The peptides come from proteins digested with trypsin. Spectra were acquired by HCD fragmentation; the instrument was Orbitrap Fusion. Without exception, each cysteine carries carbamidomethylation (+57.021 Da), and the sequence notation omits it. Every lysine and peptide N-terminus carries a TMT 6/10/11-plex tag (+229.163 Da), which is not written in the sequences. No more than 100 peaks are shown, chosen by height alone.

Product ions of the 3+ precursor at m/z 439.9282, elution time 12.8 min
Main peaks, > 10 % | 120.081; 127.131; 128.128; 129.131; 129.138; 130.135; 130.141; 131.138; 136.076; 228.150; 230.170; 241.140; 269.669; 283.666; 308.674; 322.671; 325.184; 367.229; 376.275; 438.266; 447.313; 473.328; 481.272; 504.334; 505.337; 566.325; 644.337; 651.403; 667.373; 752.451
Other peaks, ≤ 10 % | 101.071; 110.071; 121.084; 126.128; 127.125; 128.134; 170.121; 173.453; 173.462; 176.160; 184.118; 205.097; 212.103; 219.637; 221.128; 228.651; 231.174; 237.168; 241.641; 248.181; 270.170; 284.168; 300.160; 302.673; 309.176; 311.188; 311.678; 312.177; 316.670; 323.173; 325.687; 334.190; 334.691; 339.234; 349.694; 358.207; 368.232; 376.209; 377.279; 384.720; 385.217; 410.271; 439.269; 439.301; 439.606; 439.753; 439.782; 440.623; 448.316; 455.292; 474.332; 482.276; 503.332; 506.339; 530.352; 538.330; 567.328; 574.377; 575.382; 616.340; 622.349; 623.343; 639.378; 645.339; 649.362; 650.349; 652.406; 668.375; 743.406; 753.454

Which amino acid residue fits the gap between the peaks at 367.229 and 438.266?
The gap amounts to 71.037; the matching residue is alanine (A) at residue mass 71.037.

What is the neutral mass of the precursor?
Computed: 1316.763 Da. Method: (m/z − 1.00728) × 3.

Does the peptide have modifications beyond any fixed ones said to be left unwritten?
Nope.

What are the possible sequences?
HAQTFGAK
Reliability: 99%
Alternatives: none

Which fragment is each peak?
504.334 is y3; 367.229 is b1; 376.275 is y1; 438.266 is b2; 120.081 is imm(F); 325.184 is b4-H2O 2+; 283.666 is b3 2+; 230.170 is whole tag; 651.403 is y4; 566.325 is b3; 447.313 is y2; 505.337 is y3 iso1; 130.135 is reporter ion; 129.131 is reporter ion; 130.141 is reporter ion; 127.131 is reporter ion; 128.128 is reporter ion; 667.373 is b4; 131.138 is reporter ion; 752.451 is y5; 129.138 is reporter ion; 649.362 is b4-H2O; 652.406 is y4 iso1; 127.125 is reporter ion; 128.134 is reporter ion; 126.128 is reporter ion; 325.687 is b4-H2O 2+ iso1; 377.279 is y1 iso1; 334.190 is b4 2+; 368.232 is b1 iso1; 567.328 is b3 iso1; 339.234 is a1; 101.071 is imm(Q); 284.168 is b3 2+ iso1; 184.118 is b1 2+; 753.454 is y5 iso1; 439.269 is b2 iso1; 410.271 is a2; 538.330 is a3; 639.378 is a4; 110.071 is imm(H); 448.316 is y2 iso1; 668.375 is b4 iso1; 650.349 is b4-NH3; 205.097 is int. FG; 219.637 is b2 2+; 121.084 is imm(F) iso1; 231.174 is whole tag iso1; 506.339 is y3 iso2; 334.691 is b4 2+ iso1

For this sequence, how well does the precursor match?
+1.6 ppm, based on a calculated m/z of 439.9275.